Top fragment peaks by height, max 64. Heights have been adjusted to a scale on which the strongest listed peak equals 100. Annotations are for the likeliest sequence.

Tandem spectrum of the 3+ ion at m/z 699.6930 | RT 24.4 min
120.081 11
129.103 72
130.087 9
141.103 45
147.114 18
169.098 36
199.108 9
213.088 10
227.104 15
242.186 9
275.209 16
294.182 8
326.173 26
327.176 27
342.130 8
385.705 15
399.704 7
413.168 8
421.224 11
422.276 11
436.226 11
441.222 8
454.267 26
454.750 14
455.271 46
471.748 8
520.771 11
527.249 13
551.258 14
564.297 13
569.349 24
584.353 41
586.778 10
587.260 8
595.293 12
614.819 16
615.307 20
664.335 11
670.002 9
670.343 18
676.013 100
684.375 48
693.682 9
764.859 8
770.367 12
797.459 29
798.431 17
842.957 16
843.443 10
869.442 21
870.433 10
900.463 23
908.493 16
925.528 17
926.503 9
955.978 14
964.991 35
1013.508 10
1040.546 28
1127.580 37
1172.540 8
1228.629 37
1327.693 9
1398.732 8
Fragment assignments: 147.114 [y1] | 275.209 [y2] | 422.276 [y3] | 569.349 [y4] | 684.375 [y5] | 797.459 [y6] | 925.528 [y7] | 1040.546 [y8] | 520.771 [y8(2+)] | 1127.580 [y9] | 564.297 [y9(2+)] | 1228.629 [y10] | 614.819 [y10(2+)] | 1327.693 [y11] | 1398.732 [y12] | 842.957 [y15(2+)] | 900.463 [y16(2+)] | 964.991 [y17(2+)] | 1013.508 [y18(2+)] | 676.013 [y18(3+)] | 169.098 [b2] | 413.168 [b4] | 770.367 [b8] | 869.442 [b9] | 1172.540 [b12] | 586.778 [b12(2+)] | 764.859 [b15(2+)] | 129.103 [y1-H2O] | 130.087 [y1-NH3] | 908.493 [y7-NH3] | 454.750 [y7-NH3(2+)] | 955.978 [y17-H2O(2+)] | 141.103 [a2] | 693.682 [p-H2O(3+)] | 199.108 [internal PE-CO] | 227.104 [internal PE] | 342.130 [internal PED] | 527.249 [internal PEDGK] | 120.081 [imm. F]
Suggested sequence: APEDGKTAVTSDQIDFFKK
P(correct): 0.99
Elemental formula: C93H145N23O32
Monoisotopic mass: 2096.0426 Da
Backbone bonds with an ion: 16 of 18
From protein: NAD(P)-dependent iron-only hydrogenase diaphorase component flavoprotein (SAMN02745219_01251, A0A1M6EML6)

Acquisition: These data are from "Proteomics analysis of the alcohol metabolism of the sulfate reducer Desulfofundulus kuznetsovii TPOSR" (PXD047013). The specimen is from Desulfofundulus sp. TPOSR. Recorded for this sample: strain: TPOSR (DSM 110707); genome: GCF_011393055.1; material: cells; treatment: methanol (20 mM) as electron donor; time: mid-exponential phase. The protease used was trypsin. Fragmentation was carried out by HCD, with Orbitrap Exploris 480 as the instrument.